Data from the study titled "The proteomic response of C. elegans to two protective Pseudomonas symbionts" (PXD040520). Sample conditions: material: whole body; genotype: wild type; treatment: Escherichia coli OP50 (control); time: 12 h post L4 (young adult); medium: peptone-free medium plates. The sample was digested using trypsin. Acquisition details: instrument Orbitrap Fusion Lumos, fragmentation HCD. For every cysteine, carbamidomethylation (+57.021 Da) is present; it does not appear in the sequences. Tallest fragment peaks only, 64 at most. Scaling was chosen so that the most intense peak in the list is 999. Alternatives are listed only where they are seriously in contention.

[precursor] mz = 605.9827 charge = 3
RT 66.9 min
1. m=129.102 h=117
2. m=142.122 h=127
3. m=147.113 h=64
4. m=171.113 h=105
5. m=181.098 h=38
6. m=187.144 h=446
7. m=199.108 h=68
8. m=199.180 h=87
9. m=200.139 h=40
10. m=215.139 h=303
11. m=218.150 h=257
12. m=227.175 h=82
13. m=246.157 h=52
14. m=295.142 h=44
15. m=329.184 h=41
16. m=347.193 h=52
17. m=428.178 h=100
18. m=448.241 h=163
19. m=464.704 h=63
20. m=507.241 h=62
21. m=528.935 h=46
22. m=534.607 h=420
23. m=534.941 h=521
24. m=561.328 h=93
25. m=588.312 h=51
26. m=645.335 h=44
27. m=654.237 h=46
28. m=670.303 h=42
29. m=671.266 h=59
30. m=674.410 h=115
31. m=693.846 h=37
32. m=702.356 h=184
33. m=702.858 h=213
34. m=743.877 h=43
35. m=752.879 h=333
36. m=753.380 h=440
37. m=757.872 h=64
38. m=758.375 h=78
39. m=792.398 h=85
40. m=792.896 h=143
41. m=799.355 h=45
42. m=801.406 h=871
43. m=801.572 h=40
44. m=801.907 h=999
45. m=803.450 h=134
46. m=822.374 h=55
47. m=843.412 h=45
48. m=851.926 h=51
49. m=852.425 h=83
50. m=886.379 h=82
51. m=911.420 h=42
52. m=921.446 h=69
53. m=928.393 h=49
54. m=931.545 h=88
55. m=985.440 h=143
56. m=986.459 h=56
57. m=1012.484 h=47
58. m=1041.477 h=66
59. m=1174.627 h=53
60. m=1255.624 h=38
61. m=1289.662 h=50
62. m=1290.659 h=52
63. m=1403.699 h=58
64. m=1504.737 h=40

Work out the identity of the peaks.
147.113 is y1, 218.150 is y2, 347.193 is y3, 448.241 is y4, 561.328 is y5, 674.410 is y6, 803.450 is y7, 931.545 is y8, 1174.627 is y10, 1289.662 is y11, 645.335 is y11++, 1403.699 is y12, 702.356 is y12++, 1504.737 is y13, 752.879 is y13++, 801.406 is y14++, 534.607 is y14+++, 851.926 is y15++, 215.139 is b2, 1255.624 is b11, 129.102 is y1-H2O, 200.139 is y2-H2O, 329.184 is y3-H2O, 693.846 is y12-NH3++, 743.877 is y13-H2O++, 792.398 is y14-H2O++, 792.896 is y14-NH3++, 843.412 is y15-NH3++, 187.144 is a2, 171.113 is TP-CO internal, 181.098 is TP-H2O internal, 199.108 is TP internal, 199.180 is LL-CO internal, 227.175 is LL internal, 428.178 is PTND internal, 671.266 is PTNDNE internal, 534.941 is y14+++ 13C, 702.858 is y12++ 13C, 753.380 is y13++ 13C, 801.907 is y14++ 13C, 852.425 is y15++ 13C, 1290.659 is y11 13C

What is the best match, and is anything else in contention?
ITPTNDNEKELLTEAK, 99%